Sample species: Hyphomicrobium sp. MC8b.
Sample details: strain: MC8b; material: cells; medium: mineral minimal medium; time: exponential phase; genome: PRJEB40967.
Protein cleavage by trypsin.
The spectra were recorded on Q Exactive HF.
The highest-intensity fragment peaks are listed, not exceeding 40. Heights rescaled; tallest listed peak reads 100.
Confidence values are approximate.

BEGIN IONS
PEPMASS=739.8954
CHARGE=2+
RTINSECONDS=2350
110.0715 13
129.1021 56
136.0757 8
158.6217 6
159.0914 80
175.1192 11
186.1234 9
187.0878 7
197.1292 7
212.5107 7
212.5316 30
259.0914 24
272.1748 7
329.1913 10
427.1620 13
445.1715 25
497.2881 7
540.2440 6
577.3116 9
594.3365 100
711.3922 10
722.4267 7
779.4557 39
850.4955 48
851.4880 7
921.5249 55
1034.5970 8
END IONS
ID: EEWLAAGKPPAPGR
Estimated confidence: probable
Modified residues: none; Formula: C67H103N19O19; Theoretical neutral mass: 1477.7678 Da; Error: +5.7 ppm; Share of listed intensity explained: 74%; Cleavages seen: 10 of 13
Identified fragments:
594.3365 → y(6)
159.0914 → Imm-W
921.5249 → y(10)
850.4955 → y(9)
779.4557 → y(8)
445.1715 → b(3)
259.0914 → b(2)
427.1620 → b(3)-H2O
175.1192 → y(1)
329.1913 → y(3)
186.1234 → GK internal
577.3116 → y(6)-NH3
1034.5970 → y(11)
722.4267 → y(7)
497.2881 → y(5)
540.2440 → b(4)-H2O